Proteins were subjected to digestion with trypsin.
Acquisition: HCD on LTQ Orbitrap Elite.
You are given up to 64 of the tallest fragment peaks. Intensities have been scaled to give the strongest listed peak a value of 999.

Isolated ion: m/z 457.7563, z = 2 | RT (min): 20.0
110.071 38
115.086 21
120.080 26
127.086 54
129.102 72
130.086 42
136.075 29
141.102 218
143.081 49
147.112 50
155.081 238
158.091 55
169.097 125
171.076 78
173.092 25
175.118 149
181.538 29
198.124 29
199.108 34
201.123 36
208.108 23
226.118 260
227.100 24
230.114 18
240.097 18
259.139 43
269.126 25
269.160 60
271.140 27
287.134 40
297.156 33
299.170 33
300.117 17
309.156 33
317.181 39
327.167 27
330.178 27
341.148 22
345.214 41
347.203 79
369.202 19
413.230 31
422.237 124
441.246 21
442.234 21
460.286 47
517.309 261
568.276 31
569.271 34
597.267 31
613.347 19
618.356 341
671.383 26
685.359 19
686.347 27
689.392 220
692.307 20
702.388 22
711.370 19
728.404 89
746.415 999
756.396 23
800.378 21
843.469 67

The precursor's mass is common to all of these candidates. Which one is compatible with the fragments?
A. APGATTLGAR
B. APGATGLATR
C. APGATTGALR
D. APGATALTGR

B, peptide APGATGLATR.

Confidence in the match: 0.99
Ion assignments:
int. PG-CO 127.086
a2 141.102
int. PG 155.081
y1-NH3 158.091
b2 169.097
int. AT 173.092
y1 175.118
a3 198.124
b3-H2O 208.108
b3 226.118
int. GAT 230.114
y2-NH3 259.139
a4 269.160
int. GATG 287.134
b4 297.156
int. PGAT 327.167
y3-NH3 330.178
y3 347.203
y9-H2O^2 413.230
y9^2 422.237
y4 460.286
y5 517.309
y6 618.356
y7-H2O 671.383
y7 689.392
y8-H2O 728.404
y8 746.415
y9 843.469